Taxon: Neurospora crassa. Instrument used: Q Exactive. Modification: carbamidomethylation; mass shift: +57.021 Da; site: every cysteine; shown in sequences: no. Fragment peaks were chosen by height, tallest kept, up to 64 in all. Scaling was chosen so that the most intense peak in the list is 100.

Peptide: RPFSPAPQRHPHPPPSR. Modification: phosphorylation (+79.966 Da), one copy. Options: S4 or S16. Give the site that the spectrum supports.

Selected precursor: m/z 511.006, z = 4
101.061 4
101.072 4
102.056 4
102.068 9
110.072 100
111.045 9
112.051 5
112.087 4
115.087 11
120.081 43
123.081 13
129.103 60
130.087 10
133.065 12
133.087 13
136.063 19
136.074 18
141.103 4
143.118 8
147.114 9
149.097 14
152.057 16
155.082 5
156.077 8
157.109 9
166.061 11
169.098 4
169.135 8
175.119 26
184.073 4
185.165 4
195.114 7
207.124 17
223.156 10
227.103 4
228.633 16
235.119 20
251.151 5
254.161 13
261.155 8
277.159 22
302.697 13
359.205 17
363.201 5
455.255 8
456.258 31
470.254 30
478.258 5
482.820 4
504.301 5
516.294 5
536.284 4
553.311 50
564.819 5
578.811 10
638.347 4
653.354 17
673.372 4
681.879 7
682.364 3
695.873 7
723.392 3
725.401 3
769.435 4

Result: site S4, RPFS[+79.9663]PAPQRHPHPPPSR. ion(s): y5^2+ at 277.159, y4 at 456.258 and y5 at 553.311 | fits: S4 | does not fit: S16.

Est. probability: 0.99
Identified fragments: 101.072 is immonium Q, 110.072 is immonium H, 112.087 is immonium R-NH3, 120.081 is immonium F, 141.103 is int(PA-CO), 157.109 is y1-H2O, 169.098 is int(PA), 175.119 is y1, 195.114 is int(PP), 207.124 is int(HP-CO), 228.633 is y4^2+, 235.119 is int(HP), 254.161 is b2, 277.159 is y5^2+, 359.205 is y3, 456.258 is y4, 470.254 is b4-H3PO4, 536.284 is y5-NH3, 553.311 is y5, 578.811 is b10-H3PO4^2+, 638.347 is b6-H3PO4, 653.354 is y11^2+, 695.873 is b12-H3PO4^2+